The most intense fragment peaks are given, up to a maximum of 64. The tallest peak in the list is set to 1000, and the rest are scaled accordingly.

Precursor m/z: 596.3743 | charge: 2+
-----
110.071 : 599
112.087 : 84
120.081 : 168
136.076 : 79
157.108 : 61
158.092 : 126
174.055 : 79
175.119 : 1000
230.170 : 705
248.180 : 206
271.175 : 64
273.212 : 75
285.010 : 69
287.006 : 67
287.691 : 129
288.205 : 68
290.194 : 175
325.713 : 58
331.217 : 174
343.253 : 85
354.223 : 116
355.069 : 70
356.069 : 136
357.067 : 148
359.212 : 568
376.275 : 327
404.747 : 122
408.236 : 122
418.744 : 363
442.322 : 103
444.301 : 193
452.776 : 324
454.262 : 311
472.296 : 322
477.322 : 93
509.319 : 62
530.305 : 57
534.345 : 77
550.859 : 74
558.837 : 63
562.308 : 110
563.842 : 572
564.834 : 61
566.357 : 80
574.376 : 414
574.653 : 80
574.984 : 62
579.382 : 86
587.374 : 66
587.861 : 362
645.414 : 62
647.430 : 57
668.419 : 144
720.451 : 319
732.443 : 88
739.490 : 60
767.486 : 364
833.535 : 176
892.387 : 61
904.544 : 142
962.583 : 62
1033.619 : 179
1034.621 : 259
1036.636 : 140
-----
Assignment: (+229.16)-ELPVVHIR [99%]
Molecular formula: C52[13C]4H95N14[15N]O13; Calculated monoisotopic mass: 1190.7338 Da; Mass error: +0.2 ppm
Fragment assignments:
y1: 175.12
y2: 288.21
y6: 720.45
y7: 833.54
b1: 359.21
b2: 472.30
b4: 668.42
b5: 767.49
b6: 904.54
b6 2+: 452.78
b7 2+: 509.32
y1-H2O: 157.11
y1-NH3: 158.09
y2-NH3: 271.18
y3-NH3: 408.24
a1: 331.22
a2: 444.30
a5: 739.49
prec-H2O 2+: 587.37
prec-NH3 2+: 587.86
imm. H: 110.07
imm. R-NH3: 112.09
tag ion: 230.17
Probable co-eluting peptide: (+229.16)-VLHAGEAFSAPTK(+229.16), 3+, precursor 596.01. Ions: y1 376.28, b2 442.32, y2 477.32, y3 574.38, b3 579.38, y4 645.41, y5 732.44

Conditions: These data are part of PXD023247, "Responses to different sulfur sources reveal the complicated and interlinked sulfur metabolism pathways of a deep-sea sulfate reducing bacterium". The sample derives from Oceanidesulfovibrio marinus. A sulfate-reducing bacterium isolated from deep-sea cold seep sediment was grown in sulfate-reducing medium with different added sulfur sources (sulfate, thiosulfate, sulfite, sulfide) or incubated in situ at a cold seep versus the laboratory, and its proteome was compared by TMT-labelled quantitative proteomics. The runs are high-pH reverse-phase fractions of a pooled TMT-labelled peptide mixture. Sample details: run type: fraction series; strain: CS1; material: cells. Protease used: trypsin. The measurements used Q Exactive Plus as the mass spectrometer and HCD for fragmentation.